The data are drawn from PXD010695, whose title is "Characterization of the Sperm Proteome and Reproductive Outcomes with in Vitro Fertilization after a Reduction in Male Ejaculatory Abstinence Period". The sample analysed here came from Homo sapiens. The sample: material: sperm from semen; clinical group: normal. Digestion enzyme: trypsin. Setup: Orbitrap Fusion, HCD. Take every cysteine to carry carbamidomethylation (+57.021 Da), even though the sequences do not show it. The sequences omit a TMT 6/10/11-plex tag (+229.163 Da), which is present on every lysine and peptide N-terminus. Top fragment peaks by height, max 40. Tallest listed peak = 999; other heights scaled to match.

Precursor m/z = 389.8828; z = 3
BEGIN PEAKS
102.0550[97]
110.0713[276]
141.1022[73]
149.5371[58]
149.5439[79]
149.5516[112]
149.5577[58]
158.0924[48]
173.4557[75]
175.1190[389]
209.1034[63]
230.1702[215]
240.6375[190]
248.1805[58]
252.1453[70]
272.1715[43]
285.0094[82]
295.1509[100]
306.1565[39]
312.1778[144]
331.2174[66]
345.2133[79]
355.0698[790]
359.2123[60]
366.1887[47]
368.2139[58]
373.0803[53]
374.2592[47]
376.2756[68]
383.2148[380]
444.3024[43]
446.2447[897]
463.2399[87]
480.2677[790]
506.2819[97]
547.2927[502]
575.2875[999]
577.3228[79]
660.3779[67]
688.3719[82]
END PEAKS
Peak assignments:
imm E 102.0550
imm H 110.0713
y1-NH3 158.0924
y1 175.1190
int(AH) 209.1034
whole tag 230.1702
y4++ 240.6375
y2-NH3 295.1509
int(PAH) 306.1565
y2 312.1778
b1 331.2174
y3-NH3 366.1887
y3 383.2148
b2 446.2447
y4-NH3 463.2399
y4 480.2677
a3 547.2927
b3 575.2875
a4 660.3779
b4 688.3719
Candidates, best first:
- TDELPAHR [99%]
Modifications: only the fixed ones; Precursor mass error: +1.6 ppm; Share of listed intensity explained: 72%; Bond coverage: 7 of 7; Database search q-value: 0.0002; Residues whose order the peaks leave open: none